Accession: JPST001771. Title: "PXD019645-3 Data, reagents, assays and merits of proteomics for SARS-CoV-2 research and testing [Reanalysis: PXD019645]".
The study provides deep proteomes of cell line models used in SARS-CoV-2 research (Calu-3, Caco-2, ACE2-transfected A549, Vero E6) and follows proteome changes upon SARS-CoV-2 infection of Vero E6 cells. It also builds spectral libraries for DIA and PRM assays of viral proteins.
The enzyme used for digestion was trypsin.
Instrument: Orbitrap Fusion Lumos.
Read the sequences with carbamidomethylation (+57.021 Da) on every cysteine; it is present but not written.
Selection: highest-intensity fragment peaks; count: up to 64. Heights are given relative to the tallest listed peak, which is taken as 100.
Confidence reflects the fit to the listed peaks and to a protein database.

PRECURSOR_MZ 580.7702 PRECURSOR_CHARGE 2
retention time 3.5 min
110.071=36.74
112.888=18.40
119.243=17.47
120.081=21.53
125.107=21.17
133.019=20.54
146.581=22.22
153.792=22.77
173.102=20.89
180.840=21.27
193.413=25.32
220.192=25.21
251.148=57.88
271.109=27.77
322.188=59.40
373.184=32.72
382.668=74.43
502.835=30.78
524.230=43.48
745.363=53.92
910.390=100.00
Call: LHSQEEDFR
Confidence: 90%
Competing matches: none
Chemical formula: C49H73N15O18 | Calculated mass: 1159.5258 Da | Precursor mass error: +0.0 ppm | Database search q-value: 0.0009 | Measured neutral mass: 1159.526 Da
Assignments: {"322.19": "y2", "910.39": "y7", "524.23": "y8++", "251.15": "b2", "110.07": "H immonium", "120.08": "F immonium"}